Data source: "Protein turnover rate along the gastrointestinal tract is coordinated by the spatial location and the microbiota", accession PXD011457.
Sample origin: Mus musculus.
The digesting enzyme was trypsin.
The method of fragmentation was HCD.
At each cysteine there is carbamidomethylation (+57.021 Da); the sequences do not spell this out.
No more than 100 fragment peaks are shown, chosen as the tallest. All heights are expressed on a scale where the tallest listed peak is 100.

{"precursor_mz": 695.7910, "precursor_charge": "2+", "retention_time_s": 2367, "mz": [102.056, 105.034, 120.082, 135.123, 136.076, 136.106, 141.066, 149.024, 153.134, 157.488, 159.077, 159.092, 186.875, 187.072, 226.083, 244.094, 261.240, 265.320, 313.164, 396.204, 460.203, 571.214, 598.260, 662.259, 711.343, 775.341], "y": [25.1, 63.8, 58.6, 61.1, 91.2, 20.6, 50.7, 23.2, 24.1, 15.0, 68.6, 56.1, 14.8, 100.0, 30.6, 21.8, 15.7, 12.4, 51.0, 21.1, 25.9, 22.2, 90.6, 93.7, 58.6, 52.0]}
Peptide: GEENWLSDM[Oxidation]CK[Label:13C(6)] - secure
Modifications: oxidation on M9 and a heavy SILAC label on K11
Elemental formula: C50[13C]6H85N15O22S2
Theoretical neutral mass: 1389.5636 Da
Precursor error: +2.7 ppm
Share of listed intensity explained: 69%
Bonds covered: 6 of 10
Stretches of unproven order: G1-E2, E3-W5, S7-D8
Labelled peaks:
102.06	Imm-E
135.12	y1-18
136.11	y1-17
153.13	y1
159.08	a2
159.09	Imm-W
187.07	b2
226.08	int. EN-18
244.09	int. EN
313.16	y2
396.20	y3-64
460.20	y3
598.26	y5-64
662.26	y5
711.34	y6-64
775.34	y6